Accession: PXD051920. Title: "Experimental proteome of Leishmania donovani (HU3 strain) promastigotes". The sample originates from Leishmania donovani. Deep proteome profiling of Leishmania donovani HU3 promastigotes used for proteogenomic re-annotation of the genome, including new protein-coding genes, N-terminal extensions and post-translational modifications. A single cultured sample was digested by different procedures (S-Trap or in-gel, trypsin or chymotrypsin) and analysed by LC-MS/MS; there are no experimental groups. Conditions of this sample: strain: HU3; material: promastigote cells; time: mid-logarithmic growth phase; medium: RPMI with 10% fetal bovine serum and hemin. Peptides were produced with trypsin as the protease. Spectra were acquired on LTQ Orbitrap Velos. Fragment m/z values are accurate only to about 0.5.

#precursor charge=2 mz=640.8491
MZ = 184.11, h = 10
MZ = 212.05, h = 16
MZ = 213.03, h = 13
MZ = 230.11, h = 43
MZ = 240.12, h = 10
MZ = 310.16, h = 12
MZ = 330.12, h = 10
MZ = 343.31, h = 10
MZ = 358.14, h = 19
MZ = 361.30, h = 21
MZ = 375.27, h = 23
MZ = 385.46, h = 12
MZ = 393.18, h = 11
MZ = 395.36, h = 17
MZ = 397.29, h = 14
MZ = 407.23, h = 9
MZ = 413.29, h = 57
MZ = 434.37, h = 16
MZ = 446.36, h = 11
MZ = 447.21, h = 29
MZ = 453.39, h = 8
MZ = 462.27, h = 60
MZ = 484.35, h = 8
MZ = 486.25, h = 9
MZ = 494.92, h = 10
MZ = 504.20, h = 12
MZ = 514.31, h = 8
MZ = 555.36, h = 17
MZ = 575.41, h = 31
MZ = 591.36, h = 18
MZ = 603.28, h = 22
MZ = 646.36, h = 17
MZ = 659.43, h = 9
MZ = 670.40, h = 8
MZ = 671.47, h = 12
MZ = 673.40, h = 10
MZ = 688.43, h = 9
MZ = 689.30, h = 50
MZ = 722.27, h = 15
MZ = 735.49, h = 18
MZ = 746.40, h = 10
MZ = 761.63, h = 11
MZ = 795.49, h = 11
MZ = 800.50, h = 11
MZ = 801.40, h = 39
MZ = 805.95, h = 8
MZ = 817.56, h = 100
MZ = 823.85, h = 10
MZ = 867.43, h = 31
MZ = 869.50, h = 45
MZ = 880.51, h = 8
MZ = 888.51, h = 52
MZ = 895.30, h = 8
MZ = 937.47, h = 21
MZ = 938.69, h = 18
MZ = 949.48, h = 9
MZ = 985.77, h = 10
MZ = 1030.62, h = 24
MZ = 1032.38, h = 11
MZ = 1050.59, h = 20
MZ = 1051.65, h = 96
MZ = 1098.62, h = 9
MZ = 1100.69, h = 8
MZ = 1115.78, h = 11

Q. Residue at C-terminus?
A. K, that is, lysine.

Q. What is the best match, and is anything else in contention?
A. QTYAGNAITTIK
Confidence: 99%

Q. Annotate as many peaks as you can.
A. 212.05: b2-H2O | 230.11: b2 | 361.30: y3 | 375.27: b3-H2O | 393.18: b3 | 447.21: b4-NH3 | 462.27: y4 | 504.20: b5-NH3 | 575.41: y5 | 646.36: y6 | 689.30: b7-NH3 | 800.50: y8-NH3 | 801.40: b8-H2O | 817.56: y8 | 888.51: y9 | 1051.65: y10